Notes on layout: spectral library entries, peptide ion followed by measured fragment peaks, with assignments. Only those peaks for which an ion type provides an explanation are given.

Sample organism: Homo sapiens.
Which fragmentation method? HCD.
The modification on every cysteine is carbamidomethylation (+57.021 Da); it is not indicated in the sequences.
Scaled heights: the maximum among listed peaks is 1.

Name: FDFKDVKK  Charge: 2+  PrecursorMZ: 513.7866
(120.081 0.94) imm F
(129.103 1.00) y1-H2O
(130.087 0.31) y1-NH3
(147.113 0.71) y1
(228.172 0.11) VK internal
(235.108 0.16) a2
(263.103 0.36) b2
(275.210 0.10) y2
(276.171 0.09) FK internal
(356.265 0.08) y3-H2O
(374.277 0.36) y3
(382.739 0.51) y6++
(391.202 0.10) DFK internal
(440.253 0.16) y7++
(471.289 0.08) y4-H2O
(489.305 0.13) y4
(505.280 0.43) parent-NH3++
(617.401 0.13) y5
(635.278 0.12) b5-H2O
(653.293 0.45) b5
(752.365 0.41) b6
(764.466 0.57) y6
(879.496 0.15) y7
Chance of being right: 99%